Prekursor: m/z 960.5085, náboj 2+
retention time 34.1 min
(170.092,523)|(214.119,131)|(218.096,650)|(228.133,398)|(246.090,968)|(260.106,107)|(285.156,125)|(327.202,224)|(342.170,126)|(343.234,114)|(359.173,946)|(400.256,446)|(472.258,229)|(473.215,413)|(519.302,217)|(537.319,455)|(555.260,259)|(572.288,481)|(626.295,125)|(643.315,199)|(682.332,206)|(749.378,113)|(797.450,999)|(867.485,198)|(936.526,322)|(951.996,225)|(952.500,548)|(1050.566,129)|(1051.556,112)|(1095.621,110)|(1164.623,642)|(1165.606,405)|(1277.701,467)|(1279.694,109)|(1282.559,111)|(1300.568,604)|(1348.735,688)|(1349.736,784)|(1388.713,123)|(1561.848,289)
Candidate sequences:
1) NMINVALNNGTLQH[Carbamidomethyl]PVK (prob. 35%)
2) NMINVALNNGTLQHPVK[Carbamidomethyl] (prob. 10%)
Interpreted peaks for the leading candidate:
(170.092,523) unassigned|(214.119,131) internal NV|(218.096,650) a2|(228.133,398) internal IN|(246.090,968) b2|(260.106,107) unassigned|(285.156,125) internal NVA|(327.202,224) internal INV|(342.170,126) unassigned|(343.234,114) y3|(359.173,946) b3|(400.256,446) unassigned|(472.258,229) unassigned|(473.215,413) b4|(519.302,217) y4-H2O|(537.319,455) y4|(555.260,259) b5-NH3|(572.288,481) b5|(626.295,125) b6-NH3|(643.315,199) b6|(682.332,206) unassigned|(749.378,113) unassigned|(797.450,999) unassigned|(867.485,198) unassigned|(936.526,322) y8|(951.996,225) p-NH3 2+|(952.500,548) unassigned|(1050.566,129) y9|(1051.556,112) unassigned|(1095.621,110) unassigned|(1164.623,642) y10|(1165.606,405) unassigned|(1277.701,467) y11|(1279.694,109) unassigned|(1282.559,111) unassigned|(1300.568,604) unassigned|(1348.735,688) y12|(1349.736,784) y12 13C|(1388.713,123) unassigned|(1561.848,289) y14

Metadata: The sample: method: data-dependent acquisition. Enzymatic digestion was performed using trypsin. Precursor fragmentation: HCD.